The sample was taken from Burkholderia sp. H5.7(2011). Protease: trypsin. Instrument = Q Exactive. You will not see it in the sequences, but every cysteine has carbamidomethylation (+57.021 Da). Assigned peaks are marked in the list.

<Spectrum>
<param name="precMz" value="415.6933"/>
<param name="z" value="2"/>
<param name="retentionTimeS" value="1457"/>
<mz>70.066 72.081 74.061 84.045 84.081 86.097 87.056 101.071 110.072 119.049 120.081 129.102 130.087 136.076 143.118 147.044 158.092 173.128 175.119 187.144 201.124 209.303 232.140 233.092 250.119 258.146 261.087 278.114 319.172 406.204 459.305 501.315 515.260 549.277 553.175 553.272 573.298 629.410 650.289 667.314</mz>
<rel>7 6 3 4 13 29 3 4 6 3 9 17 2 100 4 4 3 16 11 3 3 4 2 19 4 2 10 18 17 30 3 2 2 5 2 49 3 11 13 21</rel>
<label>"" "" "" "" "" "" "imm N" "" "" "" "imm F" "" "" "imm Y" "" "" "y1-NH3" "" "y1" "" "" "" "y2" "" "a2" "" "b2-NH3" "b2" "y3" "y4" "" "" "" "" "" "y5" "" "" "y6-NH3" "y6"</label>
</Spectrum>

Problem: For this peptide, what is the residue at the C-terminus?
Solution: R, that is, arginine.

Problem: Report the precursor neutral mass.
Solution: A neutral mass of 829.372 Da follows from (m/z − 1.00728) × 2.

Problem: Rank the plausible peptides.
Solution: YNFSSGR (0.99)

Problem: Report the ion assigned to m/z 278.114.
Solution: The signal at m/z 278.114 corresponds to b2, namely the first 2 residues (YN), charge 1+.

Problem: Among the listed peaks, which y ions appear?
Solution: y1, y2, y3, y4, y5 and y6.

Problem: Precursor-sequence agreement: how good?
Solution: The error is +0.2 ppm relative to the theoretical m/z of 415.6932.